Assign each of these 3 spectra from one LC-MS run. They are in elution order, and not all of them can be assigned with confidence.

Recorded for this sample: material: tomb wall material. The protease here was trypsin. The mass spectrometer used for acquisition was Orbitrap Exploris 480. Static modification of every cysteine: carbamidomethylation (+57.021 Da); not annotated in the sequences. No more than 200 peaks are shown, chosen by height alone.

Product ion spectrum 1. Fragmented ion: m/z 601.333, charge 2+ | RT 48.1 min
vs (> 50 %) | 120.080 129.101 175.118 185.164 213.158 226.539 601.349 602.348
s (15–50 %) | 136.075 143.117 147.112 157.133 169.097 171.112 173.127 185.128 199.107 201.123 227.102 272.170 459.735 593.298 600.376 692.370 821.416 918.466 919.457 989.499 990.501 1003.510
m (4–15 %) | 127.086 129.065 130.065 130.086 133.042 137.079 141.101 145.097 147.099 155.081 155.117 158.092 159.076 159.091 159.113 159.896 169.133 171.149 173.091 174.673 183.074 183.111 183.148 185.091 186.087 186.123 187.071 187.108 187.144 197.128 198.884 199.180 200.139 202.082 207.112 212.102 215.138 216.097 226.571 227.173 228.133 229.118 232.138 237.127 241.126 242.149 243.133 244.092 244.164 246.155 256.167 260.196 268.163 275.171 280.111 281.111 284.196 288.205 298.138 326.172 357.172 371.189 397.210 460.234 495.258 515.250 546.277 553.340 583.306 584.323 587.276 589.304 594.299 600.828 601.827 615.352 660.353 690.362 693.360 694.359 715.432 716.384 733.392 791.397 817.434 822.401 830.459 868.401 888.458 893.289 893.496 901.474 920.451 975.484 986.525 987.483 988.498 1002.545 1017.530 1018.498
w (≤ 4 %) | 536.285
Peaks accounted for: none
Putative IDs: unassigned

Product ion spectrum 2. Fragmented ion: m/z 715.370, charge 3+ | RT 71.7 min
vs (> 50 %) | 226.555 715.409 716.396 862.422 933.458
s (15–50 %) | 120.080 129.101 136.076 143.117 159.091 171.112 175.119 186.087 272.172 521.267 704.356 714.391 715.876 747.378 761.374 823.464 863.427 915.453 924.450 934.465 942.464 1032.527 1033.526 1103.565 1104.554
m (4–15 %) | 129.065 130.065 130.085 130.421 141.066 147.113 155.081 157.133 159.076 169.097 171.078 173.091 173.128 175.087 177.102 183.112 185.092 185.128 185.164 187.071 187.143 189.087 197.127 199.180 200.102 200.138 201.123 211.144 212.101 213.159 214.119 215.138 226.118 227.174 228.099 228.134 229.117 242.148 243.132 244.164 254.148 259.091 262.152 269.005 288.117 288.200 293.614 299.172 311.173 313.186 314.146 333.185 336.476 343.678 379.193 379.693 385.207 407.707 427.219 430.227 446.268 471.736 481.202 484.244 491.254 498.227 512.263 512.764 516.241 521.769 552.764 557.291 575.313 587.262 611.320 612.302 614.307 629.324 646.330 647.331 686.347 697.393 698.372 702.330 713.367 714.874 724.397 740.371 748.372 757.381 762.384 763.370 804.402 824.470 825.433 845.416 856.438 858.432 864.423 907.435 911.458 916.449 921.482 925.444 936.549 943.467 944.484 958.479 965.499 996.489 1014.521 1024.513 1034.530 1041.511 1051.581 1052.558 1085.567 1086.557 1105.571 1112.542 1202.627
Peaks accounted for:
175.119,y1 +R
646.330,y5
747.378,y6 +T
227.174,b2 +LL
724.397,b6
823.464,b7 +V
936.549,b8 +I
1051.581,b9 +D
740.371,b14-NH3(2+)
199.180,a2
288.117,int(TAD)
385.207,int(VIDG)
498.227,int(DRPE)
159.091,imm W
647.331,y5+i
824.470,b7+i
Putative IDs: {"LLDRPEVIDGTADTGWLDR isolated at M+2": "90%"}
Cleavages seen: 8 of 18

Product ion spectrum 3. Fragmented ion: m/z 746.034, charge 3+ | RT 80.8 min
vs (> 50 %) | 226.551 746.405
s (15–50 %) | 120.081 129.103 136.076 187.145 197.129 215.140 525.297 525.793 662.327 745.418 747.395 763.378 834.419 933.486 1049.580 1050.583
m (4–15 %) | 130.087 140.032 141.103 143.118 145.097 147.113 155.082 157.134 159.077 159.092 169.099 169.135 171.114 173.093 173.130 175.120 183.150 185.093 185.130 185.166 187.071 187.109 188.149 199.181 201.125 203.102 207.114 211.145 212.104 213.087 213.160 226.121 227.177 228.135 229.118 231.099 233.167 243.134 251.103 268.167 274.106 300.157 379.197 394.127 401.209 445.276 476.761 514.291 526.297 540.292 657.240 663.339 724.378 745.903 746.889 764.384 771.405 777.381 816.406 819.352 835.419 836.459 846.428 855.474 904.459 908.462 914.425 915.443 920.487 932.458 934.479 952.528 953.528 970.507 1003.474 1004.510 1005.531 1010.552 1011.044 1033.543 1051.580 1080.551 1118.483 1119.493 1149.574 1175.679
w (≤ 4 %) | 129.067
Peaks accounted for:
147.113,y1 +K
445.276,y4 +GQI
662.327,y6 +GC
763.378,y7 +T
834.419,y8 +A
933.486,y9 +V
1004.510,y10 +A
274.106,b3 +SGE
819.352,b8
1003.474,b10 +IA
1118.483,b11 +D
129.103,y1-H2O
130.087,y1-NH3
816.406,y8-H2O
914.425,b9-H2O
764.384,y7+i
835.419,y8+i
1119.493,b11+i
Putative IDs: {"SGETEDVTIADLAVATGCGQIK isolated at M+1": "99%"}
Cleavages seen: 11 of 21; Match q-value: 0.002